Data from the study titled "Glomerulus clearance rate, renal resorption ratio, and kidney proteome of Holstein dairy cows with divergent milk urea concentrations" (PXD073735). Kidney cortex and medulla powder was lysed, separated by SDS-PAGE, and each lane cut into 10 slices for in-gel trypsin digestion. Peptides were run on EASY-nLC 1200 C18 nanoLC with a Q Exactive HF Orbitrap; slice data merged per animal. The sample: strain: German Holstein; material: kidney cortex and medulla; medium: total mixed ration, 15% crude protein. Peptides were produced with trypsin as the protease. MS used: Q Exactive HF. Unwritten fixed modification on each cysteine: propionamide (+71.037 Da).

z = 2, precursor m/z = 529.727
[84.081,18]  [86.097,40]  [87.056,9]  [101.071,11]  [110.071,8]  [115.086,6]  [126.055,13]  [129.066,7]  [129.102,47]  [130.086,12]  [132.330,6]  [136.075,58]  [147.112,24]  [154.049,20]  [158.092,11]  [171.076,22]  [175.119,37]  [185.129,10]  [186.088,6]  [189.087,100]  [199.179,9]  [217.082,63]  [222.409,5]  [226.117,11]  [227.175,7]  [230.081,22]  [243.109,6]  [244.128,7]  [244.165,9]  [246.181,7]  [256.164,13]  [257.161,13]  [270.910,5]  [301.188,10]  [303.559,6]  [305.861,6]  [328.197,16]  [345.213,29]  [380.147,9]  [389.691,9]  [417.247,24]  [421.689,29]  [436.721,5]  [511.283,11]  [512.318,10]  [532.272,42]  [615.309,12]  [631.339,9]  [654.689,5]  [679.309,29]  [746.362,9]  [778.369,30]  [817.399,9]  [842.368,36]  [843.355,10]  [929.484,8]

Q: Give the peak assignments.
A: 189.087 (a2), 217.082 (b2), 136.075 (imm Y), 129.102 (y1-H2O), 532.272 (y5), 842.368 (y7), 778.369 (y7-CH4SO), 421.689 (y7 2+), 679.309 (y6), 147.112 (y1), 417.247 (y4), 84.081 (imm K-NH3), 130.086 (y1-NH3), 615.309 (y6-CH4SO), 380.147 (b3), 87.056 (imm N), 389.691 (y7-CH4SO 2+), 246.181 (y2)

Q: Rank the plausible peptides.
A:
* SEYM[Oxidation]DGNVK (0.99)

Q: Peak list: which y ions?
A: y1, y2, y4, y5, y6 and y7.

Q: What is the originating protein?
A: Aminopeptidase N (ANPEP, P79098), residues 193 to 201.

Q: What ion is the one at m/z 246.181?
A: m/z 246.181 = y2; the last 2 residues (VK), charge 1+.

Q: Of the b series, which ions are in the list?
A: b2 and b3.